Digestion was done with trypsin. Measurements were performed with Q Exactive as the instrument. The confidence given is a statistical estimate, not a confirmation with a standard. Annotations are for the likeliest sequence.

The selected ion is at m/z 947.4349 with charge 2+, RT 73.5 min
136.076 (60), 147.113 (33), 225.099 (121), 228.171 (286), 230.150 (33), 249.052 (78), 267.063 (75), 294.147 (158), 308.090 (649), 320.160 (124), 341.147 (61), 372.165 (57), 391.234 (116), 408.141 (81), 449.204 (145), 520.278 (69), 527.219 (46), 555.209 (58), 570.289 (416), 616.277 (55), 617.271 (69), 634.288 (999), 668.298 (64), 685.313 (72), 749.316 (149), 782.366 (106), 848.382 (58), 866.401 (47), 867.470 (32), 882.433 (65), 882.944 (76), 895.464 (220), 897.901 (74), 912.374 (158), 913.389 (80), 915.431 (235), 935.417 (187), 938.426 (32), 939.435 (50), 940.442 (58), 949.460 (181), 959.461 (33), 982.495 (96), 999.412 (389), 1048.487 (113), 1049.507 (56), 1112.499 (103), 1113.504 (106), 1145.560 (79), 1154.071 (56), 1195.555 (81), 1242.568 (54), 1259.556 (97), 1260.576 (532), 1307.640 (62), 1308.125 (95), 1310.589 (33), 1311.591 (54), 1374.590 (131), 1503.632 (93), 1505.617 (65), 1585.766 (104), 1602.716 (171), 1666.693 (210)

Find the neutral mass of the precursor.
1892.855 Da, the result of (m/z minus 1.00728) times 2.

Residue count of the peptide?
It has 15 residues.

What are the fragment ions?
{"147.11": "y1 +K", "294.15": "y2 +M[Oxidation]", "634.29": "y5 +PNE", "749.32": "y6 +D", "912.37": "y7 +Y", "999.41": "y8 +S", "1112.50": "y9 +L", "1259.56": "y10 +F", "1374.59": "y11 +D", "1503.63": "y12 +E", "1666.69": "y13 +Y", "897.90": "y14 2+ +K", "228.17": "b2 +VK", "391.23": "b3 +Y", "520.28": "b4 +E", "782.37": "b6 +DF", "895.46": "b7 +L", "982.50": "b8 +S", "1145.56": "b9 +Y", "1260.58": "b10 +D", "230.15": "y2-CH4SO", "570.29": "y5-CH4SO", "616.28": "y5-H2O", "685.31": "y6-CH4SO", "848.38": "y7-CH4SO", "935.42": "y8-CH4SO", "1310.59": "y11-CH4SO", "1242.57": "b10-H2O", "915.43": "precursor-CH4SO 2+", "938.43": "precursor-H2O 2+", "341.15": "internal PNE", "408.14": "internal YED", "555.21": "internal YEDF", "136.08": "Imm-Y", "1113.50": "y9 13C"}

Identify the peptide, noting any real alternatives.
* VKYEDFLSYDPNEM[Oxidation]K | firm, 99%

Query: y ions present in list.
y1, y2, y5, y6, y7, y8, y9, y10, y11, y12, y13 and y14.

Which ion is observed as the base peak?
Assignment for m/z 634.288: y5, i.e. the last 5 residues (PNEMK), charge 1+.